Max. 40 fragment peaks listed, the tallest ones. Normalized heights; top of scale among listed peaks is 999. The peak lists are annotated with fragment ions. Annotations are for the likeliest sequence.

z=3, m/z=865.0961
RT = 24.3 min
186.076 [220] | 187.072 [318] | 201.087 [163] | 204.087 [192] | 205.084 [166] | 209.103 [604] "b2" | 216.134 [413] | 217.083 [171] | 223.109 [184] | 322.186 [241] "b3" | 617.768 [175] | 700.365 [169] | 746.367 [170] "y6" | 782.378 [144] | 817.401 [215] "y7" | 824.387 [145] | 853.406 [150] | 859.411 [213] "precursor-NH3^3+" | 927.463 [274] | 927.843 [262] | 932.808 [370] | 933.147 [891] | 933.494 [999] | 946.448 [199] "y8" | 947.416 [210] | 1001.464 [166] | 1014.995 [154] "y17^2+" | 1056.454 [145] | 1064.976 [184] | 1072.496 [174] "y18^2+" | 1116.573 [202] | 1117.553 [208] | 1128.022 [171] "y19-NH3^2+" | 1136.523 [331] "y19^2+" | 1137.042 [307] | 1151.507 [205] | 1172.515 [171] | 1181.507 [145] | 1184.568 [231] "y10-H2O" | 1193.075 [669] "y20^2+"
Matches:
1. AHLQDVNRELTNQQEASVERQQ: fairly high
PTMs: none
Error: +0.9 ppm
Explained intensity: 31%
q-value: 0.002
From protein: Dynactin subunit 1 (DCTN1, Q14203)
Protein positions: 525-546
Neutral mass: 2592.266 Da

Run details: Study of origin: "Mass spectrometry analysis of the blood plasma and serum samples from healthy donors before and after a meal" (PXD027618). Derived from Homo sapiens. The spectra come from peptides that were not subjected to protease digestion. Instrument: Q Exactive HF.